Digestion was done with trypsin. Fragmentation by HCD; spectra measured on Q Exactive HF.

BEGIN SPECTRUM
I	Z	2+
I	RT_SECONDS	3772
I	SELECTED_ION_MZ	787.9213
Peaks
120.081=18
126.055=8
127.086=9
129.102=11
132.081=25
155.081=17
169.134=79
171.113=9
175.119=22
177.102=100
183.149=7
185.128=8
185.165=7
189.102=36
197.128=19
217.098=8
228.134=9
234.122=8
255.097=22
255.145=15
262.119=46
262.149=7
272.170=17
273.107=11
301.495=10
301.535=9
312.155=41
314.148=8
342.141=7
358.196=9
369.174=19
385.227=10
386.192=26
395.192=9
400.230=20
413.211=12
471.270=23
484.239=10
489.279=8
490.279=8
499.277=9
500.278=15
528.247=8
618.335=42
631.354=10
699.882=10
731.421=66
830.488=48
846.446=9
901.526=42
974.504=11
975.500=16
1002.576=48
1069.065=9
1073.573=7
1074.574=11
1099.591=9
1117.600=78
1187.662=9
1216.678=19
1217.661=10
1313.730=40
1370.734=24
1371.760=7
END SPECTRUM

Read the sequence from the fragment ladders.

Precursor at m/z 787.9213 and 2+, hence neutral mass 1573.828 Da.

The y ladder begins at 19.018 (water plus a proton) and is read from the C-terminus:
y1 175.119: +156.101 = R
y2 272.170: +97.051 = P
y(n) 400.230: +128.060 = possibly Q, or A + G
y(n) 471.270: +71.040 = A
y(n) 618.335: +147.065 = F
y(n) 731.421: +113.086 = L/I
y(n) 830.488: +99.067 = V
y(n) 901.526: +71.038 = A
y(n) 1002.576: +101.050 = T
y(n) 1117.600: +115.024 = D
y(n) 1216.678: +99.078 = V
y(n) 1313.730: +97.052 = P
y(n) 1370.734: +57.004 = G
From the end of the y ladder to the whole peptide (MH+): 204.10 = F with the terminal +57.02

What the steps support is (+57.02)-FGPVDTAVLFA[128.060 Da]PR; they leave the rest open. L stands for leucine or isoleucine, which have the same mass.

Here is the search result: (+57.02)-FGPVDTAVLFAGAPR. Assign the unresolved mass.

GA accounts for the 128.060 gap (calc. 128.059).
The peptide's calculated mass is 1573.825 Da.

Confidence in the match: 85%
Assigned peaks:
imm. F 120.081
internal GP-CO 127.086
internal GP 155.081
internal PV-CO 169.134
internal AV 171.113
y1 175.119
a1 177.102
internal PV 197.128
a2 234.122
y2-NH3 255.145
b2 262.119
y2 272.170
internal PVD 312.155
internal GPVD 369.174
y4 400.230
y5 471.270
internal PVDTA 484.239
y6 618.335
y7 731.421
y8 830.488
y9 901.526
y10 1002.576
y11-H2O 1099.591
y11 1117.600
y12 1216.678
y13 1313.730
y14 1370.734